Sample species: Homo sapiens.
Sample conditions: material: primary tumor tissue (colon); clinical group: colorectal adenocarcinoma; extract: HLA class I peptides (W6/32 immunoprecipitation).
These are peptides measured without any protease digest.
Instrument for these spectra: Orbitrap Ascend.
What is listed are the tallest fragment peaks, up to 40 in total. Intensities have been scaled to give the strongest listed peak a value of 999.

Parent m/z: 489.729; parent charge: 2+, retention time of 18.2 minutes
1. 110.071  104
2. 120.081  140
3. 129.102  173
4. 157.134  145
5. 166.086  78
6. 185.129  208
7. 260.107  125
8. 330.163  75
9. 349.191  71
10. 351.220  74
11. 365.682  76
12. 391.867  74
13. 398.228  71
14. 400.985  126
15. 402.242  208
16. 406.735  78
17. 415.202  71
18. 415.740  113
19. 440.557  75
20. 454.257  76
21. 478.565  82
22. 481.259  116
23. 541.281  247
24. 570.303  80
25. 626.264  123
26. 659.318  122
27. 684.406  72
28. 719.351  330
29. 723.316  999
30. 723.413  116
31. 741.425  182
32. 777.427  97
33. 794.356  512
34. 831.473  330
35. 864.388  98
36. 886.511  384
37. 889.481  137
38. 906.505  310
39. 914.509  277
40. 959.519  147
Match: MQANNAKAM (0.90)
PTMs: none
Intensity explained: 9%
Protein: Large ribosomal subunit protein eL29 (RPL29, P47914)
Organism: Homo sapiens
Precursor neutral mass: 977.443 Da
Residues whose order the peaks leave open: M1-Q2, A3-A6, K7-A8
Assigned peaks: b2 = 260.107, y3 = 349.191, b8++ = 415.202, y7 = 719.351